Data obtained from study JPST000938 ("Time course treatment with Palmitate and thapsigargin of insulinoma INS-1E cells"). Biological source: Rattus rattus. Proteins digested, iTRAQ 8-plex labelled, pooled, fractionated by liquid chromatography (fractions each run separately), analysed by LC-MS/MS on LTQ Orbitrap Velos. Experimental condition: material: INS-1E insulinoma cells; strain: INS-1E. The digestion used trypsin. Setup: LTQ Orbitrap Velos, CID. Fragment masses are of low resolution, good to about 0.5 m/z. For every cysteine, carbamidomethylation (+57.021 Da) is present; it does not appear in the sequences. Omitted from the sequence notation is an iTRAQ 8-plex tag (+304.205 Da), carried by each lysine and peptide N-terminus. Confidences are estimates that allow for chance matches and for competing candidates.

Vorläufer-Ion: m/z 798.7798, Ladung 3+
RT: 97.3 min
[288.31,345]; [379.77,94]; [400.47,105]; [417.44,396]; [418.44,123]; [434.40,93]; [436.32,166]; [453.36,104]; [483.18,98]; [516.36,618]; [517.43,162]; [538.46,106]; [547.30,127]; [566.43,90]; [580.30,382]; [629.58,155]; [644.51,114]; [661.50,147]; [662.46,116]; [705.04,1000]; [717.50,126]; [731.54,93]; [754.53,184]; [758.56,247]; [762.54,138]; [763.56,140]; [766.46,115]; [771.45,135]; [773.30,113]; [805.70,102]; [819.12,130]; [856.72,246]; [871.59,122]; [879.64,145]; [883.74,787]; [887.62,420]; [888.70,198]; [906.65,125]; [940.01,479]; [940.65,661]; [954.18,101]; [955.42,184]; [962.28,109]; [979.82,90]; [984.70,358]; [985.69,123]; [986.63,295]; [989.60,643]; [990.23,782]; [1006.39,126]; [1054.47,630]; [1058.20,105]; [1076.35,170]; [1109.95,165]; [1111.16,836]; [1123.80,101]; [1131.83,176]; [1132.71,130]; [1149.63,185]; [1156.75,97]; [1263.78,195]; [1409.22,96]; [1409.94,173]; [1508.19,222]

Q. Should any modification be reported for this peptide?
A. No, nothing to report.

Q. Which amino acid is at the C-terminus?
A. Arginine [R].

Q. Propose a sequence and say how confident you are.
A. EINPLLFNYVEELVEIR (99%)

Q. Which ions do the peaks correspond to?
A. 288.31 is y2, 417.44 is y3, 418.44 is y3 13C, 434.40 is b1, 516.36 is y4, 517.43 is y4 13C, 566.43 is y9-H2O++ or b7++, 629.58 is y5, 644.51 is b3-NH3, 661.50 is b3, 705.04 is b9++, 754.53 is b10++, 758.56 is y6 or b4, 762.54 is y12++, 819.12 is y13++ or b11++, 871.59 is b5, 883.74 is b12++, 887.62 is y7, 888.70 is y7 13C, 940.01 is b13++, 984.70 is b6, 985.69 is b6 13C, 986.63 is y8, 989.60 is b14++, 1054.47 is b15++, 1131.83 is b7, 1132.71 is b7 13C, 1149.63 is y9, 1263.78 is y10